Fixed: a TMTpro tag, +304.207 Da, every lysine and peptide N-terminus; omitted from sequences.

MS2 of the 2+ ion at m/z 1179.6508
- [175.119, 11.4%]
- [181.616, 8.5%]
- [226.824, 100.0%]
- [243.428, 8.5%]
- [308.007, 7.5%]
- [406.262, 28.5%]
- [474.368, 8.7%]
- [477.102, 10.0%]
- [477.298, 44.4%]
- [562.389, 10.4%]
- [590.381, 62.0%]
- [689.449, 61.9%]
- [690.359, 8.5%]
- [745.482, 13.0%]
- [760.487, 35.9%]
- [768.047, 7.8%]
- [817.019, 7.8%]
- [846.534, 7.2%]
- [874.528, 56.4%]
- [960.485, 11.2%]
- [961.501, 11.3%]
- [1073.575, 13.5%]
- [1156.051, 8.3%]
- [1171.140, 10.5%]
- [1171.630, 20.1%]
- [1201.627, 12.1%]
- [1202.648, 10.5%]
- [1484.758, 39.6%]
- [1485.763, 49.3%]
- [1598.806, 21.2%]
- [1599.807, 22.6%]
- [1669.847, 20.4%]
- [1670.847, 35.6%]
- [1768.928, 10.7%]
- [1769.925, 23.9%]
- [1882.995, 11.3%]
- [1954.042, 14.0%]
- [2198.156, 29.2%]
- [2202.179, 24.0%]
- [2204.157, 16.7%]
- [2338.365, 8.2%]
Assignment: TALVANPWQLGNVAAMLER (confidence 0.99)
Molecular formula: C99[13C]7H173N27[15N]2O29S; Theoretical neutral mass: 2357.2850 Da; Intensity explained: 62%; Measured neutral mass: 2357.287 Da; Stretches of unproven order: P7-W8, G11-V13, A14-E18
Fragment assignments: y1 at 175.119 | y6 at 690.359 | y9 at 960.485 | y10 at 1073.575 | y11 at 1201.627 | y13 at 1484.758 | y14 at 1598.806 | y15 at 1669.847 | y16 at 1768.928 | b1 at 406.262 | b2 at 477.298 | b3 at 590.381 | b4 at 689.449 | b5 at 760.487 | b6 at 874.528 | a3 at 562.389 | a6 at 846.534 | prec-17^2 at 1171.140 | y13 13C at 1485.763 | y14 13C at 1599.807 | y15 13C at 1670.847

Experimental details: Cleavage enzyme: trypsin. The spectra were recorded on Orbitrap Fusion Lumos.